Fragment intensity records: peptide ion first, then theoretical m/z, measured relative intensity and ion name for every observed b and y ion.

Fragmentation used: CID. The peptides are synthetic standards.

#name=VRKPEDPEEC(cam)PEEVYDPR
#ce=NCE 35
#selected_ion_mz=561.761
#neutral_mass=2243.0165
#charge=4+
m/z | rel. int. | Annotation
798.354 | 100 | b13++
532.572 | 66 | b13+++
550.262 | 51 | y4
620.785 | 49 | b10++
489.558 | 40 | b12+++
272.172 | 33 | y2
733.833 | 31 | b12++
847.888 | 30 | b14++
649.330 | 20 | y5
778.373 | 17 | y6
540.770 | 16 | b9++
619.949 | 9 | b15+++
387.199 | 7 | y3
502.738 | 7 | y8++
325.169 | 6 | y5++
275.635 | 4 | y4++
476.248 | 3 | b8++
565.595 | 3 | b14+++
446.543 | 3 | b11+++
389.690 | 3 | y6++
760.322 | 3 | y12++
414.192 | 3 | b10+++
363.201 | 2 | b6++
725.394 | 2 | b6
669.311 | 1 | b11++
454.211 | 1 | y7++
715.657 | 1 | y17+++
175.119 | 1 | y1
647.274 | 1 | y10++
907.416 | 1 | y7
1004.468 | 1 | y8
256.177 | 1 | b2
384.272 | 1 | b3
690.642 | 1 | b17+++
711.796 | 1 | y11++
241.166 | 1 | b4++
582.753 | 1 | y9++
929.420 | 1 | b15++
411.727 | 1 | b7++
194.103 | 1 | y3++
951.489 | 1 | b8
317.835 | 1 | b8+++
360.849 | 1 | b9+++
242.470 | 1 | b6+++
822.447 | 1 | b7
204.127 | 1 | b5+++
930.883 | 1 | y15++
161.113 | 1 | b4+++
882.357 | 1 | y14++
1080.532 | 1 | b9

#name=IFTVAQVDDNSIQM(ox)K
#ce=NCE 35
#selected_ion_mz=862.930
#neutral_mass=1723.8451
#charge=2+
m/z | rel. int. | Annotation
966.420 | 100 | y8
1065.488 | 54 | y9
1264.584 | 54 | y11
1193.547 | 41 | y10
759.440 | 37 | b7
422.207 | 25 | y3
732.854 | 24 | y13++
1303.653 | 24 | b12
736.366 | 19 | y6
622.323 | 19 | y5
851.393 | 19 | y7
660.372 | 18 | b6
535.291 | 15 | y4
1103.537 | 15 | b10
989.494 | 12 | b9
1431.711 | 11 | b13
294.148 | 11 | y2
1190.569 | 11 | b11
682.330 | 10 | y12++
532.313 | 10 | b5
806.388 | 9 | y14++
1363.652 | 7 | y12
1578.747 | 7 | b14
874.467 | 7 | b8
362.207 | 6 | b3
632.796 | 5 | y11++
461.276 | 5 | b4
1464.700 | 5 | y13
533.248 | 4 | y9++
597.277 | 4 | y10++
483.713 | 1 | y8++
261.160 | 1 | b2
426.200 | 1 | y7++

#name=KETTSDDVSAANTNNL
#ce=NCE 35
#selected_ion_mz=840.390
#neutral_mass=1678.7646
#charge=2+
m/z | rel. int. | Annotation
876.395 | 100 | b8
1105.501 | 73 | b11
804.385 | 65 | y8
1034.464 | 63 | b10
963.427 | 36 | b9
774.842 | 27 | b15++
1219.544 | 25 | b12
646.315 | 25 | y6
717.353 | 24 | y7
575.278 | 22 | y5
1220.539 | 16 | y12
777.326 | 15 | b7
1320.591 | 14 | b13
662.299 | 11 | b6
1321.587 | 10 | y13
1434.634 | 9 | b14
903.453 | 9 | y9
461.235 | 8 | y4
1018.480 | 5 | y10
360.188 | 4 | y3
460.240 | 3 | b4
660.799 | 3 | b13++
1422.634 | 3 | y14
1133.507 | 3 | y11
547.272 | 3 | b5
359.193 | 2 | b3
246.145 | 2 | y2
610.276 | 1 | b12++
258.145 | 1 | b2
482.217 | 1 | b9++
553.254 | 1 | b11++
438.701 | 1 | b8++
1551.677 | 1 | y15
1548.677 | 1 | b15

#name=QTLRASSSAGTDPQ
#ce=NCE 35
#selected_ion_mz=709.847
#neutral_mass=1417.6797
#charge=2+
m/z | rel. int. | Annotation
1175.565 | 100 | b12
244.129 | 56 | y2
902.469 | 18 | b9
1060.538 | 17 | b11
359.156 | 14 | y3
588.262 | 14 | y6
588.286 | 14 | b12++
517.225 | 10 | y5
657.368 | 9 | b6
831.432 | 9 | b8
920.396 | 8 | y10
499.299 | 8 | b4
570.336 | 8 | b5
675.294 | 7 | y7
762.326 | 6 | y8
744.400 | 6 | b7
636.813 | 6 | b13++
1076.497 | 5 | y11
849.358 | 5 | y9
959.490 | 4 | b10
1189.581 | 3 | y12
645.818 | 2 | y13++
538.752 | 2 | y11++
595.294 | 1 | y12++
460.204 | 1 | y4
1272.618 | 1 | b13
343.198 | 1 | b3
230.114 | 1 | b2
530.773 | 1 | b11++
480.249 | 1 | b10++
1290.628 | 1 | y13

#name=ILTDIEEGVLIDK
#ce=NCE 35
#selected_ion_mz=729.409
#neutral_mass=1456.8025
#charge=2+
m/z | rel. int. | Annotation
1231.642 | 100 | y11
902.483 | 80 | y8
488.308 | 41 | y4
616.324 | 41 | y11++
644.398 | 35 | y6
970.509 | 30 | b9
773.440 | 28 | y7
1196.677 | 28 | b11
1083.593 | 26 | b10
1130.594 | 25 | y10
1015.567 | 21 | y9
556.334 | 19 | b5
375.224 | 18 | y3
262.140 | 18 | y2
443.250 | 16 | b4
227.175 | 14 | b2
814.419 | 13 | b7
685.377 | 12 | b6
672.866 | 7 | y12++
587.376 | 7 | y5
328.223 | 6 | b3
1311.704 | 5 | b12
871.441 | 5 | b8
1344.726 | 4 | y12
508.287 | 2 | y9++
565.801 | 1 | y10++
387.224 | 1 | y7++
322.703 | 1 | y6++

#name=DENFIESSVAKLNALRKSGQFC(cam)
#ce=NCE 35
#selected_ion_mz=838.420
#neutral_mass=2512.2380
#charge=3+
m/z | rel. int. | Annotation
947.994 | 100 | y17++
1004.536 | 94 | y18++
883.473 | 44 | y16++
1078.070 | 31 | y19++
1135.092 | 19 | y20++
506.188 | 14 | b4
746.906 | 10 | y13++
359.120 | 8 | b3
796.440 | 8 | y14++
995.509 | 7 | y8
1168.106 | 6 | b21++
1094.572 | 5 | b20++
711.388 | 4 | y12++
647.340 | 3 | y11++
590.798 | 3 | y10++
748.315 | 3 | b6
958.515 | 3 | b17++
619.272 | 3 | b5
326.117 | 2 | y2
726.324 | 2 | y6
245.077 | 2 | b2
1180.589 | 2 | y10
882.425 | 2 | y7
1030.542 | 1 | b19++
598.229 | 1 | y5
1293.673 | 1 | y11
894.468 | 1 | b16++
511.197 | 1 | y4
1066.546 | 1 | y9
533.777 | 1 | y9++
667.335 | 1 | b12++
816.417 | 1 | b15++
922.379 | 1 | b8
724.357 | 1 | b13++
1092.484 | 1 | b10
454.175 | 1 | y3
1021.447 | 1 | b9
498.258 | 1 | y8++
1421.768 | 1 | y12
1492.805 | 1 | y13
1333.663 | 1 | b12
363.666 | 1 | y6++
1220.579 | 1 | b11
1447.706 | 1 | b13
1591.874 | 1 | y14
1678.906 | 1 | y15
1518.743 | 1 | b14
1631.828 | 1 | b15
1894.980 | 1 | y17

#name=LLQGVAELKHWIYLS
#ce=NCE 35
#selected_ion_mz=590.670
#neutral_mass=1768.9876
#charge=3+
m/z | rel. int. | Annotation
772.417 | 100 | y13++
708.388 | 36 | y12++
832.980 | 13 | b14++
828.959 | 10 | y14++
227.175 | 9 | b2
776.438 | 6 | b13++
582.361 | 5 | b6
355.234 | 3 | b3
630.343 | 3 | y10++
711.404 | 3 | b7
694.906 | 3 | b12++
679.877 | 3 | y11++
530.303 | 2 | y8++
545.324 | 2 | b10++
511.324 | 1 | b5
382.197 | 1 | y3
681.361 | 1 | y5
412.255 | 1 | b4
824.488 | 1 | b8
638.364 | 1 | b11++
495.281 | 1 | y4
219.134 | 1 | y2
952.583 | 1 | b9
818.420 | 1 | y6
473.761 | 1 | y7++
946.515 | 1 | y7
476.795 | 1 | b9++
1059.599 | 1 | y8
594.824 | 1 | y9++
1275.721 | 1 | b11

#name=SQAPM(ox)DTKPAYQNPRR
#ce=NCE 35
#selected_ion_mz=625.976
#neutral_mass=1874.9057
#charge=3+
m/z | rel. int. | Annotation
795.396 | 100 | y13++
830.915 | 57 | y14++
603.777 | 15 | b11++
216.098 | 8 | b2
287.135 | 6 | b3
673.352 | 6 | y11++
501.267 | 5 | y8++
646.250 | 4 | b6
746.870 | 4 | y12++
565.315 | 4 | y9++
851.404 | 4 | b15++
747.298 | 2 | b7
542.316 | 2 | y4
773.354 | 1 | b14++
428.273 | 1 | y3
724.827 | 1 | b13++
875.393 | 1 | b8
670.374 | 1 | y5
667.806 | 1 | b12++
522.245 | 1 | b10++
486.726 | 1 | b9++
904.475 | 1 | y7
452.741 | 1 | y7++
438.200 | 1 | b8++
833.438 | 1 | y6
417.222 | 1 | y6++
972.445 | 1 | b9
331.220 | 1 | y2
1001.528 | 1 | y8
384.188 | 1 | b4
1043.483 | 1 | b10
214.640 | 1 | y3++
1230.670 | 1 | y10
335.691 | 1 | y5++
1334.604 | 1 | b12
1345.697 | 1 | y11

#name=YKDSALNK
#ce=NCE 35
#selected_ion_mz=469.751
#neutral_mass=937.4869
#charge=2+
m/z | rel. int. | Annotation
647.336 | 100 | y6
532.309 | 22 | y5
292.166 | 21 | b2
407.193 | 17 | b3
388.219 | 16 | y7++
445.277 | 10 | y4
565.262 | 8 | b5
678.346 | 8 | b6
775.431 | 6 | y7
792.389 | 6 | b7
261.156 | 6 | y2
374.240 | 6 | y3
147.113 | 5 | y1
494.225 | 5 | b4
339.676 | 4 | b6++
324.172 | 2 | y6++
283.134 | 2 | b5++
223.142 | 1 | y4++

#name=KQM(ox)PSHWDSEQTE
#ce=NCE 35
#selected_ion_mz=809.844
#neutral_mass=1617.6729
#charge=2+
m/z | rel. int. | Annotation
736.317 | 100 | b12++
685.793 | 79 | b11++
1026.446 | 31 | b8
1215.491 | 27 | y10
725.340 | 22 | b6
1242.521 | 21 | b10
911.419 | 21 | b7
745.796 | 15 | y12++
894.348 | 15 | y7
621.764 | 10 | b10++
1031.406 | 9 | y8
1362.527 | 6 | y11
1113.478 | 6 | b9
404.196 | 6 | b3
593.241 | 6 | y5
708.268 | 6 | y6
588.281 | 5 | b5
377.167 | 4 | y3
1370.579 | 4 | b11
681.767 | 3 | y11++
557.243 | 2 | b9++
249.108 | 2 | y2
513.727 | 2 | b8++
506.209 | 2 | y4
1118.438 | 2 | y9
257.161 | 1 | b2
608.249 | 1 | y10++
501.249 | 1 | b4
1490.585 | 1 | y12
456.213 | 1 | b7++
516.207 | 1 | y8++
1471.627 | 1 | b12
363.174 | 1 | b6++

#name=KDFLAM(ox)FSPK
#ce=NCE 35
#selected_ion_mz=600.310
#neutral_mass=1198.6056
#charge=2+
m/z | rel. int. | Annotation
1071.518 | 100 | y9
956.455 | 88 | b8
956.491 | 88 | y8
696.339 | 46 | y6
244.129 | 31 | b2
244.166 | 31 | y2
809.423 | 25 | y7
435.215 | 15 | b7++
625.301 | 14 | y5
504.282 | 13 | b4
575.319 | 11 | b5
478.266 | 10 | y4
478.731 | 10 | b8++
478.749 | 10 | y8++
331.198 | 9 | y3
1053.507 | 8 | b9
391.198 | 7 | b3
869.423 | 6 | b7
722.354 | 4 | b6
527.257 | 3 | b9++
313.154 | 2 | y5++
288.163 | 2 | b5++
536.263 | 2 | y9++
405.215 | 1 | y7++

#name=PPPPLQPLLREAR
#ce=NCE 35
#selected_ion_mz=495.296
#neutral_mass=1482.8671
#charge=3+
m/z | rel. int. | Annotation
645.388 | 100 | y11++
693.914 | 24 | y12++
596.862 | 12 | y10++
619.866 | 8 | b11++
246.156 | 7 | y2
195.113 | 3 | b2
548.335 | 1 | y9++
427.764 | 1 | y7++
655.385 | 1 | b12++
175.119 | 1 | y1
630.361 | 1 | b6
555.345 | 1 | b10++
531.300 | 1 | y4
502.302 | 1 | b5
389.218 | 1 | b4
375.199 | 1 | y3
379.238 | 1 | y6++
854.521 | 1 | y7
727.414 | 1 | b7
840.498 | 1 | b8
322.696 | 1 | y5++
292.166 | 1 | b3
757.468 | 1 | y6
1095.663 | 1 | y9
266.154 | 1 | y4++
188.103 | 1 | y3++
1192.716 | 1 | y10
953.582 | 1 | b9

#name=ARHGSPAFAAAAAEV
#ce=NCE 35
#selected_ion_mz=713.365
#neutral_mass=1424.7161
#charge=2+
m/z | rel. int. | Annotation
654.826 | 100 | b14++
590.305 | 88 | b13++
554.786 | 78 | b12++
519.267 | 41 | b11++
483.749 | 19 | b10++
1037.528 | 15 | b11
966.490 | 15 | b10
1108.565 | 12 | b12
895.453 | 11 | b9
824.416 | 10 | b8
1179.602 | 9 | b13
509.258 | 8 | b5
448.230 | 6 | b9++
917.473 | 6 | y10
677.348 | 5 | b7
1198.585 | 3 | y13
602.314 | 2 | y7
606.311 | 2 | b6
531.277 | 2 | y6
460.240 | 2 | y5
389.203 | 2 | y4
318.166 | 2 | y3
412.712 | 1 | b8++
228.146 | 1 | b2
749.383 | 1 | y8
422.226 | 1 | b4
365.204 | 1 | b3
247.129 | 1 | y2
1061.526 | 1 | y12
1004.505 | 1 | y11
599.796 | 1 | y13++
339.178 | 1 | b7++
1308.644 | 1 | b14
820.420 | 1 | y9